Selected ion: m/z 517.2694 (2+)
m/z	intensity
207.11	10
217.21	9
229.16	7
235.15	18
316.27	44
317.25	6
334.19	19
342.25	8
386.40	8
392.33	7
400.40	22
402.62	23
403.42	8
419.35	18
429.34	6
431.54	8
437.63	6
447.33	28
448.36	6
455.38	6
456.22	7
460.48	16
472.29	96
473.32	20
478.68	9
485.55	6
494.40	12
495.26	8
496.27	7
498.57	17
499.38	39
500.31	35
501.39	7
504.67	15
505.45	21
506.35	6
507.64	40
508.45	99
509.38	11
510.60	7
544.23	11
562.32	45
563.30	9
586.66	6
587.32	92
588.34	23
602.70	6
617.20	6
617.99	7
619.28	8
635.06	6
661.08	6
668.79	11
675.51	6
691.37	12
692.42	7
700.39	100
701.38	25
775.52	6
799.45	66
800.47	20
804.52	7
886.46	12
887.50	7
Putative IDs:
#1 FSVLDPNNK, probability 99%
Modified residues: none
Formula: C46H72N12O15
Theoretical neutral mass: 1032.5240 Da
Explained intensity: 64%
Backbone bonds with an ion: 6 of 8
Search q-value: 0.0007
Observed mass: 1032.524 Da
Peak identities:
mz,ion
700.39,y6
508.45,precursor-H2O^2
472.29,y4
587.32,y5
799.45,y7
562.32,b5
316.27,b3-H2O
447.33,b4
701.38,y6 isotope
588.34,y5 isotope
400.40,y7^2
800.47,y7 isotope
473.32,y4 isotope
334.19,b3
419.35,a4
235.15,b2
886.46,y8
544.23,b5-H2O
207.11,a2
217.21,b2-H2O
563.30,b5 isotope
887.50,b8
448.36,b4 isotope
429.34,b4-H2O

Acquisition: Source organism: Magallana gigas. Sample conditions: material: gill mitochondria; extract: phosphoprotein-enriched mitochondrial proteins. Peptides were produced with trypsin as the protease. Fragments were measured at unit resolution, so match them within 0.5 m/z.